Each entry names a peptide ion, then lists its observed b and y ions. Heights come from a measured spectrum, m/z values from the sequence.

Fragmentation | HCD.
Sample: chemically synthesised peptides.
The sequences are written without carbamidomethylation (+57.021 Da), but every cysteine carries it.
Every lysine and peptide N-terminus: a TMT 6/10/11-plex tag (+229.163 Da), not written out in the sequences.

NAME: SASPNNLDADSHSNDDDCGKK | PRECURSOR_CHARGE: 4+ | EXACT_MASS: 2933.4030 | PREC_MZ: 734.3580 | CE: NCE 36
#Mass	Int. [%]	annotation
317.20	5	b1
367.27	1	y2²⁺
376.28	9	y1
388.24	12	b2
395.78	3	y3²⁺
475.27	67	b3
475.80	38	y4²⁺
533.31	22	y5²⁺
545.27	20	y10³⁺
574.28	18	y11³⁺
590.82	21	y6²⁺
612.62	6	y12³⁺
636.30	16	y13³⁺
648.34	11	y7²⁺
674.65	7	y14³⁺
686.37	41	b5
705.36	34	y8²⁺
712.34	4	y15³⁺
719.84	5	b12²⁺
733.53	1	y2
748.87	100	y9²⁺
750.35	3	y16³⁺
763.36	4	b13²⁺
790.56	2	y3
800.41	49	b6
817.40	30	y10²⁺
820.38	2	b14²⁺
820.72	4	y18³⁺
849.73	2	y19³⁺
860.92	31	y11²⁺
873.41	1	y20³⁺
877.89	4	b15²⁺
913.49	9	b7
918.43	22	y12²⁺
935.41	4	b16²⁺
950.59	6	y4
953.95	24	y13²⁺
992.92	5	b17²⁺
1011.47	38	y14²⁺
1028.52	28	b8
1065.61	6	y5
1068.01	5	y15²⁺
1099.56	7	b9
1125.03	2	y16²⁺
1180.64	5	y6
1182.05	1	y17²⁺
1214.59	24	b10
1230.58	1	y18²⁺
1295.67	2	y7
1301.62	14	b11
1409.71	2	y8
1496.74	2	y9

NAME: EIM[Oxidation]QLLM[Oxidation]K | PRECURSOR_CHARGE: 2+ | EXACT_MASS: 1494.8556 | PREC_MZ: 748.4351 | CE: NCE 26
#Mass	Int. [%]	annotation
359.21	100	b1
376.28	83	y1
472.30	78	b2
523.31	48	y2
619.33	31	b3
636.40	54	y3
860.47	54	b5
877.54	32	y5
973.56	50	b6
1024.57	37	y6
1120.59	27	b7
1137.66	36	y7

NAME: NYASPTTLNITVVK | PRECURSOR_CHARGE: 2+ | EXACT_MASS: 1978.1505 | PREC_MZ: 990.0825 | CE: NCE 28
#Mass	Int. [%]	annotation
344.21	28	b1
376.28	74	y1
475.34	48	y2
507.28	40	b2
574.41	19	y3
578.31	64	b3
657.91	4	y10²⁺
665.35	100	b4
675.46	36	y4
788.54	12	y5
863.45	13	b6
902.59	26	y6
964.49	15	b7
1015.67	12	y7
1077.58	20	b8
1116.72	9	y8
1191.62	14	b9
1217.77	4	y9
1304.70	14	b10
1314.82	60	y10
1401.85	26	y11
1405.75	10	b11
1472.89	13	y12
1504.82	8	b12
1603.89	10	b13

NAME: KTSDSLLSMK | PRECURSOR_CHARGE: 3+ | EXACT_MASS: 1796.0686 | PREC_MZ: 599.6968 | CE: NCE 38
#Mass	Int. [%]	annotation
294.22	5	b1²⁺
344.74	5	b2²⁺
376.28	39	y1
388.26	4	b3²⁺
445.77	100	b4²⁺
489.29	52	b5²⁺
507.32	21	y2
545.83	51	b6²⁺
587.43	3	b1
594.35	70	y3
602.37	33	b7²⁺
645.89	20	b8²⁺
707.43	29	y4
711.41	1	b9²⁺
890.53	9	b4
907.55	18	y6
977.57	6	b5
1090.65	5	b6
1109.61	2	y8
1203.73	3	b7
1210.66	2	y9
1290.77	2	b8

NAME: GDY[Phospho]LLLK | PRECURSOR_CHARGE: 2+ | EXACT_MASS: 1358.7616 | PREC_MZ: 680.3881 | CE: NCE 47
#Mass	Int. [%]	annotation
287.19	18	b1
376.28	74	y1
402.22	100	b2
489.36	40	y2
537.30	5	y6²⁺
602.44	16	y3
645.25	40	b3
715.53	5	y4
758.33	35	b4
871.42	17	b5
958.56	2	y5
984.50	2	b6

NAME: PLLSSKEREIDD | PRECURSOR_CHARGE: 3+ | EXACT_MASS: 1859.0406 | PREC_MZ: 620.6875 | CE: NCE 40
#Mass	Int. [%]	annotation
134.04	36	y1
249.07	34	y2
440.31	100	b2
542.86	69	b6²⁺
553.39	66	b3
607.38	76	b7²⁺
640.42	19	b4
647.30	51	y5
654.34	17	y9²⁺
710.88	29	y10²⁺
1307.66	34	y9

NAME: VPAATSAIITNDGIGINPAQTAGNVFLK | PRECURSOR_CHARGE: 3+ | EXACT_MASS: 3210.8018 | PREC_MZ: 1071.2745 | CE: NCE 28
#Mass	Int. [%]	annotation
329.24	30	b1
376.28	50	y1
489.36	27	y2
636.43	53	y3
687.90	53	y11²⁺
735.50	13	y4
744.92	47	y12²⁺
827.48	37	b7
906.56	60	y6
940.57	77	b8
977.60	47	y7
1053.65	100	b9
1078.65	60	y8
1206.70	30	y9
1374.79	67	y11
1383.77	17	b12
1440.79	17	b13
1488.84	53	y12
1553.87	27	b14
1658.94	30	y14
1723.98	17	b16

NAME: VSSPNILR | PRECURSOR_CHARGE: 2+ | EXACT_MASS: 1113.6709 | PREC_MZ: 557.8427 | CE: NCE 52
#Mass	Int. [%]	annotation
175.12	100	y1
288.20	13	y2
329.24	49	b1
401.29	6	y3
416.27	46	b2
503.30	85	b3
515.33	2	y4
600.36	2	b4
612.38	8	y5
699.41	2	y6
714.40	27	b5
786.45	4	y7

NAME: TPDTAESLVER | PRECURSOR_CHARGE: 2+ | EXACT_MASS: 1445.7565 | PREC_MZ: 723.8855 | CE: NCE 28
#Mass	Int. [%]	annotation
175.12	50	y1
331.22	100	b1
543.30	50	b3
904.47	25	y8
1116.55	50	y10